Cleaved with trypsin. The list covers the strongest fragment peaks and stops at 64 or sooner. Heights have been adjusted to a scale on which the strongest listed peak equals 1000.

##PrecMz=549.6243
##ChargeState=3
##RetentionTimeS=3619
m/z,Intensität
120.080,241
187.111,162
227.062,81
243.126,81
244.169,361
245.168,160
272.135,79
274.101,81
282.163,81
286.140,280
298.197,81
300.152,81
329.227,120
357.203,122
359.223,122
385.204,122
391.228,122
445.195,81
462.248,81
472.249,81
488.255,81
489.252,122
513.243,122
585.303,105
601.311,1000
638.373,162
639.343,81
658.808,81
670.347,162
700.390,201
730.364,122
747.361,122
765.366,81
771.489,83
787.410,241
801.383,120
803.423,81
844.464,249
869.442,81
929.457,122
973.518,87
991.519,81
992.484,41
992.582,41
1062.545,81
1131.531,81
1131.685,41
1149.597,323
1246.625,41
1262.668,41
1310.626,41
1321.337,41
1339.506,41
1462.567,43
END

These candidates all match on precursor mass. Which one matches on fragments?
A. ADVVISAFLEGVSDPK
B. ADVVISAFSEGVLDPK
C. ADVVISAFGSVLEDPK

C, that is, ADVVISAFGSVLEDPK. Looking at matched b and y ions, we get 8 for A, 8 for B and 11 for C.

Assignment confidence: firm, 99%
Peak labels:
244.169  y2
601.311  y5
700.390  y6
787.410  y7
991.519  y9
1062.545  y10
1149.597  y11
1262.668  y12
286.140  b3
385.204  b4
803.423  b8
973.518  y9-H2O
929.457  b10-H2O
120.080  immonium F